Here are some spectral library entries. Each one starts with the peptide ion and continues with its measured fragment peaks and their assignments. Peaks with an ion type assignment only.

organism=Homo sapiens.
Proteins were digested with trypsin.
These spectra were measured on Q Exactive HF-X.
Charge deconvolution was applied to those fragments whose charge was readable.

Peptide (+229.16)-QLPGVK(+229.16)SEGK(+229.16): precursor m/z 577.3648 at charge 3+
	m/z=230.170 | ab=1.00 | label=tag ion
	m/z=330.233 | ab=0.15 | label=a1
	m/z=358.229 | ab=0.57 | label=b1
	m/z=376.275 | ab=0.33 | label=y1
	m/z=433.297 | ab=0.14 | label=y2
	m/z=471.313 | ab=0.29 | label=b2
	m/z=649.369 | ab=0.10 | label=y4
	m/z=1259.772 | ab=0.68 | label=y8
ID confidence: near certain

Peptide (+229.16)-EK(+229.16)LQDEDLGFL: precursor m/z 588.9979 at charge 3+
	m/z=120.081 | ab=0.59 | label=imm(F)
	m/z=132.102 | ab=0.10 | label=y1
	m/z=230.170 | ab=0.14 | label=tag ion
	m/z=279.171 | ab=0.05 | label=y2
	m/z=359.213 | ab=0.03 | label=b1
	m/z=716.471 | ab=0.03 | label=b2
	m/z=801.561 | ab=0.03 | label=a3
	m/z=829.555 | ab=0.04 | label=b3
	m/z=957.615 | ab=0.06 | label=b4
	m/z=1072.642 | ab=0.27 | label=b5
	m/z=1173.690 | ab=0.03 | label=a6
	m/z=1201.684 | ab=0.08 | label=b6
	m/z=1298.699 | ab=0.04 | label=b7-H2O
	m/z=1316.712 | ab=1.00 | label=b7
	m/z=1401.801 | ab=0.04 | label=a8
	m/z=1429.797 | ab=0.11 | label=b8
	m/z=1486.818 | ab=0.21 | label=b9
ID confidence: near certain